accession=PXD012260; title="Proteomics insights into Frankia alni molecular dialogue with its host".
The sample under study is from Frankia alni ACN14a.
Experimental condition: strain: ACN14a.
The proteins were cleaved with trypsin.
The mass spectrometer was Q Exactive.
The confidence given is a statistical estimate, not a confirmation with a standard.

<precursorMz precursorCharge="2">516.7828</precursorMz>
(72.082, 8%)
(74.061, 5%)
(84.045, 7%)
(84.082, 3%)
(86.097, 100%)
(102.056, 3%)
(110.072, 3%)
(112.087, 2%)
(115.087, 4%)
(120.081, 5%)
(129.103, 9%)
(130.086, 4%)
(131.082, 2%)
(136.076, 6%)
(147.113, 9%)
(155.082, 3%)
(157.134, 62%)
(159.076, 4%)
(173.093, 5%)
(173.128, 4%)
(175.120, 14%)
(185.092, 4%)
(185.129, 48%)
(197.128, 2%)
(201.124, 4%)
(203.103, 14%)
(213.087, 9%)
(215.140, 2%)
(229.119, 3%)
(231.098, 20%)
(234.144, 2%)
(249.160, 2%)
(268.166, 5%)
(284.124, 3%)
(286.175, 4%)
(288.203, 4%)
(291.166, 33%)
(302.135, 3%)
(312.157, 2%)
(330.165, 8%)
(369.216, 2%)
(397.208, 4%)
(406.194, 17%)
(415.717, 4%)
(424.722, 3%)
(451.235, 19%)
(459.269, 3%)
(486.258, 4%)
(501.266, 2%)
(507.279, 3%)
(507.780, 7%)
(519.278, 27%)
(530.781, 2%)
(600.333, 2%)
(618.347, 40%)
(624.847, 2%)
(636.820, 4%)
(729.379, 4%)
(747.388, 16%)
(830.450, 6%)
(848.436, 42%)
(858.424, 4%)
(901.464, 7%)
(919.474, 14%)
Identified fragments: L/I immonium = 86.097 | a2 = 157.134 | b2 = 185.129 | y8 = 848.436 | y6 = 618.347 | y3 = 291.166 | y5 = 519.278 | int(TE) = 231.098 | y9-H2O^2+ = 451.235 | y4 = 406.194 | y7 = 747.388 | int(TE-CO) = 203.103 | y9 = 919.474 | y1-H2O = 129.103 | int(TE-H2O) = 213.087 | y1 = 147.113 | V immonium = 72.082 | int(TEV) = 330.165 | prec-H2O^2+ = 507.780 | E-H2O immonium = 84.045 | y9-H2O = 901.464 | int(AT) = 173.093 | T immonium = 74.061 | b3-H2O = 268.166 | b3 = 286.175 | y8-H2O^2+ = 415.717 | int(EV-CO) = 201.124 | y1-NH3 = 130.086 | y7-H2O = 729.379 | b4-H2O = 397.208 | int(AT-H2O) = 155.082 | K-NH3 immonium = 84.082 | E immonium = 102.056 | int(ATE-H2O) = 284.124 | y8^2+ = 424.722 | int(EV) = 229.119 | int(ATE) = 302.135 | y5-H2O = 501.266 | y6-H2O = 600.333 | int(TEV-H2O) = 312.157 | y2 = 234.144
Peptide call: LATEVLDGSK
Estimated confidence: firm, 99%
Formula: C44H77N11O17 | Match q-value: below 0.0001 | Taxon: Frankia alni | Precursor neutral mass: 1031.551 Da